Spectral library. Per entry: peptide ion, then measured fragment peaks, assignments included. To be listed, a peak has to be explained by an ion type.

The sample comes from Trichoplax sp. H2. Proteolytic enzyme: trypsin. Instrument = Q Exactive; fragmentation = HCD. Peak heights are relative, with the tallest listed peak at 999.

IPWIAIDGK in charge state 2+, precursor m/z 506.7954
84.081: 112 [immonium K-NH3]
86.097: 999 [immonium L/I]
129.102: 280 [y1-H2O]
130.086: 57 [y1-NH3]
147.112: 57 [y1]
183.148: 66 [a2]
186.123: 48 [y2-H2O]
204.134: 321 [y2]
211.143: 62 [b2]
243.133: 32 [y5-H2O²⁺]
256.144: 123 [int. PW-CO]
284.139: 224 [int. PW]
319.159: 37 [y3]
397.220: 58 [b3]
450.249: 218 [y8²⁺]
503.280: 197 [y5]
616.362: 258 [y6]
802.435: 144 [y7]
P(correct): 99%

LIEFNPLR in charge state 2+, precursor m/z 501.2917
70.066: 233 [immonium P]
84.045: 24 [immonium E-H2O]
86.097: 999 [immonium L/I]
87.055: 27 [immonium N]
102.055: 27 [immonium E]
120.081: 167 [immonium F]
175.119: 94 [y1]
199.180: 498 [a2]
227.174: 112 [b2]
385.255: 33 [y3]
499.294: 31 [y4]
646.366: 105 [y5]
775.406: 175 [y6]
P(correct): 95%

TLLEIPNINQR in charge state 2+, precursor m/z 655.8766
175.118: 262 [y1]
187.144: 665 [a2]
197.129: 61 [b2-H2O]
215.139: 820 [b2]
228.132: 52 [int. NI]
243.132: 487 [int. LE]
328.223: 109 [b3]
356.220: 75 [int. LLE]
371.198: 112 [y6²⁺]
417.220: 59 [y3]
457.263: 307 [b4]
741.399: 999 [y6]
854.482: 100 [y7]
983.514: 253 [y8]
P(correct): 99%

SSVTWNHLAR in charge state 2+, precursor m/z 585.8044
86.097: 908 [immonium L/I]
110.071: 338 [immonium H]
147.076: 265 [a2]
175.071: 691 [b2]
175.118: 629 [y1]
246.156: 305 [y2]
256.129: 717 [b3-H2O]
440.233: 166 [y7-H2O²⁺]
449.238: 167 [y7²⁺]
610.339: 307 [y5]
796.416: 999 [y6]
897.466: 740 [y7]
P(correct): 99%